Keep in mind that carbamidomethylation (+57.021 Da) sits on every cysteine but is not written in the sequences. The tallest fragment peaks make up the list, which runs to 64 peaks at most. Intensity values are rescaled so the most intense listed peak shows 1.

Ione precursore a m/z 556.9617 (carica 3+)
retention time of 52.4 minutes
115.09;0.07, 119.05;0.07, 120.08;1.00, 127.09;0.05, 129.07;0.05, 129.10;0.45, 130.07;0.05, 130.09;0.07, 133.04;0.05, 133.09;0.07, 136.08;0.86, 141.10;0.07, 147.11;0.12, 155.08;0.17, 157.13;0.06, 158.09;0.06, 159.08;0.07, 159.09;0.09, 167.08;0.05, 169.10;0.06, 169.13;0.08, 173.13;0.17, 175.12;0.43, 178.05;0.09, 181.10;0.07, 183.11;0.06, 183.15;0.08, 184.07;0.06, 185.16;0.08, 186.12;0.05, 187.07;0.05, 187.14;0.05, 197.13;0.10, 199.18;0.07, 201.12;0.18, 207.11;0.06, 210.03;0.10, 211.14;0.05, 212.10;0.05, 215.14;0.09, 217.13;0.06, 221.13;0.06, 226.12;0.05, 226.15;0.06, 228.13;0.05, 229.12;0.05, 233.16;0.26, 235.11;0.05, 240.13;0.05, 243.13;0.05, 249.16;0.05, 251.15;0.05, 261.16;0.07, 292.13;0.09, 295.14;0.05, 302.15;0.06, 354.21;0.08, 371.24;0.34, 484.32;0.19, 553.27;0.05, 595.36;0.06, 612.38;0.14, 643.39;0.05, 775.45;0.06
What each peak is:
175.12	y1 +R
371.24	y3 +PV
186.12	y3 2+
484.32	y4 +L
612.38	y5 +Q
775.45	y6 +Y
261.16	b2 +FL
158.09	y1-NH3
354.21	y3-NH3
595.36	y5-NH3
233.16	a2
127.09	int(PG-CO)
155.08	int(PG)
159.08	int(SA)
169.13	int(PV-CO)
183.15	int(LP-CO)
197.13	int(PV)
207.11	int(FS-CO)
211.14	int(LP)
235.11	int(FS)
292.13	int(YQ)
302.15	int(PGF)
120.08	imm F
136.08	imm Y
Best candidate: FLPGFSSSAYQLPVR (confidence 0.90)
Modifications: none
Molecular formula: C79H117N19O21
Precursor mass error: -2.3 ppm
Backbone bonds with an ion: 6 of 14
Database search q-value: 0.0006
From protein: Vitellogenin-A1 (LOC108714181, A0A1L8GLM1)
Taxon: Xenopus laevis

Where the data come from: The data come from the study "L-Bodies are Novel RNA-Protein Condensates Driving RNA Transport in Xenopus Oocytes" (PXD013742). Sample organism: Xenopus laevis. Experimental condition: material: oocyte lysate, cross-linked, size-exclusion void-volume fractions; time: stage II oocyte. Protease used: trypsin. Measurements were performed with Q Exactive as the instrument.